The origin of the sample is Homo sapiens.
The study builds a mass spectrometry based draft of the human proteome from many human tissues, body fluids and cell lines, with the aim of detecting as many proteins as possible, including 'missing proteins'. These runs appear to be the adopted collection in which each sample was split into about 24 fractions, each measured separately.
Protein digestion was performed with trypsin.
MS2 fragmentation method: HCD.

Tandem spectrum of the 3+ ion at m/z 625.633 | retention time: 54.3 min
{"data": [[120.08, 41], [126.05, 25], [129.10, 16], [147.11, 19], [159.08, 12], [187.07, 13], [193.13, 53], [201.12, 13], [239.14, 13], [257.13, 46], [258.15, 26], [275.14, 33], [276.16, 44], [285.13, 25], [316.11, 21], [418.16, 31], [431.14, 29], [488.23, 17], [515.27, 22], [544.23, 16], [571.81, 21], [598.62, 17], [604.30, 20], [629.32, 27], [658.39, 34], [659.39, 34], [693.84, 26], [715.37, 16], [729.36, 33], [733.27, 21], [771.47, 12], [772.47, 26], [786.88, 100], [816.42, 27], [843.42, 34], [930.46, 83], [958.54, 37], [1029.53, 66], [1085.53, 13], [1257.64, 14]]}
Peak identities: y14 2+ (786.88), y8 (930.46), y9 (1029.53), y2 (276.16), y15 2+ (843.42), y13 2+ (729.36), a2 (275.14), b3 (418.16), DAED internal (431.14), y7 (816.42), y11 2+ (629.32), y12 2+ (693.84), y2-H2O (258.15), b2-H2O (285.13), y9 2+ (515.27), y10 2+ (571.81), b6 (733.27), DAE internal (316.11), p-CH4SO 3+ (604.30), y1 (147.11), y4 (488.23), y1-H2O (129.10), y6 (715.37), y11 (1257.64), b2-CH4SO (239.14), DA internal (187.07), DA-CO internal (159.08)
Call: (+42.01)-M(+15.99)LDAEDIVNTARPDEK (0.99)
Theoretical neutral mass: 1873.8728 Da
Explained intensity: 69%
Cleavages seen: 13 of 15
Protein match: Alpha-actinin-4 (ACTN4, O43707)
Species: Homo sapiens
Observed mass: 1873.877 Da
Order not shown by the fragments: A11-R12, P13-D14